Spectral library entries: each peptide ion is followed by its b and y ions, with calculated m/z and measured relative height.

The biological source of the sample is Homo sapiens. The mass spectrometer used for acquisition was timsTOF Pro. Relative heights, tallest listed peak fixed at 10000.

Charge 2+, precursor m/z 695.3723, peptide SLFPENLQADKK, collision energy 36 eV
1189.621 (1844) = y10;
1042.553 (10000) = y9;
945.500 (942) = y8;
929.473 (1968) = b8;
816.457 (3689) = y7;
801.414 (3853) = b7;
589.330 (5122) = y5;
461.272 (4058) = y4;
390.235 (5449) = y3;
275.208 (4468) = y2

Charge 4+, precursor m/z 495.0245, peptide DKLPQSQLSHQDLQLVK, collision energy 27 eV
1067.584 (7900) = y9;
843.493 (6626) = y7;
715.435 (3250) = y6;
698.383 (6880) = y12²⁺;
669.357 (1401) = b6;
600.408 (8218) = y5;
590.838 (6177) = y10²⁺;
582.325 (6753) = b5;
534.296 (7832) = y9²⁺;
490.780 (8789) = y8²⁺;
487.324 (4521) = y4;
454.266 (9233) = b4;
357.213 (10000) = b3;
244.166 (5161) = y4²⁺

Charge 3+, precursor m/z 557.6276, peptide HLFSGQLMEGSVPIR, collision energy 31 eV
1001.545 (1377) = y9;
914.455 (2603) = b8;
888.461 (2754) = y8;
783.415 (5767) = b7;
757.420 (9287) = y7;
670.331 (10000) = b6;
628.378 (4949) = y6;
571.356 (3315) = y5;
542.272 (4695) = b5;
485.251 (7651) = b4;
385.256 (3674) = y3;
251.150 (6992) = b2